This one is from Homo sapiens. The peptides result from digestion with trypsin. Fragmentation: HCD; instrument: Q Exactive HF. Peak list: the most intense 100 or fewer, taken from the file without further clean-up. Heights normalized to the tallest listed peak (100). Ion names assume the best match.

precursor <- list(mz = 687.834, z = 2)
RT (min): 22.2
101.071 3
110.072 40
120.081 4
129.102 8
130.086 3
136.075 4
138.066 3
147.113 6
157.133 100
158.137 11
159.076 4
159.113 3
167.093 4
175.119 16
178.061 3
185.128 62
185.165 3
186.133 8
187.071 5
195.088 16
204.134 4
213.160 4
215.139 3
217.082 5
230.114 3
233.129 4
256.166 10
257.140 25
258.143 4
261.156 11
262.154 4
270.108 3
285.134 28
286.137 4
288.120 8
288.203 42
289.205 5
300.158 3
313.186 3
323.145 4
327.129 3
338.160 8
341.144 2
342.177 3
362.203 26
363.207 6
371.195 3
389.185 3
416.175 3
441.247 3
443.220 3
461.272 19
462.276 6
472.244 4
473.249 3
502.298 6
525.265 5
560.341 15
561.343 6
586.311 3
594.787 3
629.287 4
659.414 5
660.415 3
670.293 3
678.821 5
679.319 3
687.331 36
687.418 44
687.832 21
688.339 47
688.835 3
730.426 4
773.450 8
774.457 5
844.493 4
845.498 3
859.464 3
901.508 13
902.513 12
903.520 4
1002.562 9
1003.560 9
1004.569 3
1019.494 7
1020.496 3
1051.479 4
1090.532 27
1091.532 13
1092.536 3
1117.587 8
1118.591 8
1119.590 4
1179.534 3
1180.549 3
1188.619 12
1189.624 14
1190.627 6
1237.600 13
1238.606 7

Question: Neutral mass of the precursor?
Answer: 1373.653 Da; that is (m/z − 1.00728) times 2.

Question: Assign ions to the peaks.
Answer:
101.071 → immonium Q
110.072 → immonium H
120.081 → immonium F
175.119 → y1
257.140 → a2
258.143 → a2 13C
262.154 → y2
285.134 → b2
286.137 → b2 13C
338.160 → b3-H2O
678.821 → p-H2O^2
679.319 → p-H2O^2 13C
687.832 → p^2
730.426 → y6
859.464 → y7
1019.494 → y8
1020.496 → y8 13C
1090.532 → y9
1091.532 → y9 13C
1092.536 → y9 13C2
1237.600 → y10
1238.606 → y10 13C

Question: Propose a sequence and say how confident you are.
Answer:
1. HFAC[Carbamidomethyl]EQNLLSR (high, 99%)

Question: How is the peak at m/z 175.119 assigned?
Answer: The peak at m/z 175.119 is the ion y1, which here means the last residue (R), charge 1+.